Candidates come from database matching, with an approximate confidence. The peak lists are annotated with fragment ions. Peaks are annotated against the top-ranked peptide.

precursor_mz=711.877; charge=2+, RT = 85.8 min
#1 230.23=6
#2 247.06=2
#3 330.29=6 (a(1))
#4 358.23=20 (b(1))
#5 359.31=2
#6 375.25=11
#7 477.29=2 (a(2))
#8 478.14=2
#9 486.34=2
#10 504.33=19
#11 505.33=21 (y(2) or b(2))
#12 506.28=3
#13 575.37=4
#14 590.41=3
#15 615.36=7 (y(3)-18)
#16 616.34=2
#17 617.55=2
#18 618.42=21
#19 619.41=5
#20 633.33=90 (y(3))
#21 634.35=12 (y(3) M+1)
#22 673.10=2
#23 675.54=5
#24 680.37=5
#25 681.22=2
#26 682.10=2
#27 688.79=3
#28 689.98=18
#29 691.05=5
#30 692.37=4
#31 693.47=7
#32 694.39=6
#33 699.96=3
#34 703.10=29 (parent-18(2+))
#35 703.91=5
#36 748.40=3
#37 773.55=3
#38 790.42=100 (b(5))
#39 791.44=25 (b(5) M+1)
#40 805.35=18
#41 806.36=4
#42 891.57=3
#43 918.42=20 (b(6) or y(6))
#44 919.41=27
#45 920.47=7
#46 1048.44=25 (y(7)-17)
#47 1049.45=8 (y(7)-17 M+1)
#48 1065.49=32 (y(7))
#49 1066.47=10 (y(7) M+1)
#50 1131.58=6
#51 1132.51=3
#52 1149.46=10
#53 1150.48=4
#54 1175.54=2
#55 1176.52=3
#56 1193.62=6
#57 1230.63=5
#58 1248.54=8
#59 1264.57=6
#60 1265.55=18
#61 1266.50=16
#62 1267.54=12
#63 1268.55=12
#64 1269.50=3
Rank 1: [+229.1629]-QM[+15.9949]NGNQEK[+229.1629]
Reliability: probable, 85%
Other candidates: anything else (unlikely, 15%)
Modified residues: a TMT 6/10/11-plex tag on the N-terminus, oxidation on M2 and a TMT 6/10/11-plex tag on K8; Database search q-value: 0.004; Taxon: Homo sapiens; Measured neutral mass: 1421.739 Da; Order not shown by the fragments: M2-N5, Q6-K8

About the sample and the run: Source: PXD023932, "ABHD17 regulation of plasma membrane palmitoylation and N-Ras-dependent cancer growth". Biological source: Homo sapiens. OCI-AML3 cells treated with inhibitors and metabolically labelled with 17-octadecynoic acid (17-ODYA); click-chemistry enrichment of palmitoylated proteins, digestion, likely isobaric multiplexing; Orbitrap Fusion/Fusion Lumos LC-MS/MS. Experimental condition: strain: OCI-AML3; material: cells. Proteolysis: trypsin. The fragmentation method was CID. Expect fragment mass errors of up to 0.5 m/z.